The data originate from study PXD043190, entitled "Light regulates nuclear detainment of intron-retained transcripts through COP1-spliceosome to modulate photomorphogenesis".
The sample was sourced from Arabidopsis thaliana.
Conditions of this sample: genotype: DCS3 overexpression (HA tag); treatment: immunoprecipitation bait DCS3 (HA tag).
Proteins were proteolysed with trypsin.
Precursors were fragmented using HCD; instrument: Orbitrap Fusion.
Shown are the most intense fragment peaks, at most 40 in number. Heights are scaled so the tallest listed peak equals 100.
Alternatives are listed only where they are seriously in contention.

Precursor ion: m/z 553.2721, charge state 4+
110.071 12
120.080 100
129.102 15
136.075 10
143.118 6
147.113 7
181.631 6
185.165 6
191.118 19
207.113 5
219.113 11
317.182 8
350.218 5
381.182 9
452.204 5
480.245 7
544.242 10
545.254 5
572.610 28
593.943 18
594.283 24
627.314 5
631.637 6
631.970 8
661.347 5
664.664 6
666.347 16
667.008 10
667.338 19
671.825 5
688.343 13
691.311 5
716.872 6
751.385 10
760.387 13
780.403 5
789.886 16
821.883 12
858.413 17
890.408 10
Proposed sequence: FAVIHGDQPRPDVSFYSM[+15.9949]K (99%)
Modified residues: oxidation on M18; Monoisotopic mass: 2209.0626 Da; Precursor error: -1.5 ppm; Matched intensity: 77%; Backbone bonds with an ion: 13 of 18; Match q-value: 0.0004
Peak annotations:
immonium H	110.071
immonium F	120.080
y1-H2O	129.102
immonium Y	136.075
y1	147.113
a2	191.118
b2	219.113
y3-CH4SO	317.182
internal-VIH	350.218
y3	381.182
y4-CH4SO	480.245
y4	544.242
y9++	545.254
y15+++	593.943
y5-CH4SO	627.314
y16+++	631.637
y16+++ 13C	631.970
y17+++	664.664
b12++	667.338
y11++	671.825
y18+++	688.343
y5	691.311
b13++	716.872
b14-H2O++	751.385
b14++	760.387
y14-CH4SO++	789.886
y14++	821.883
y15-CH4SO++	858.413
y15++	890.408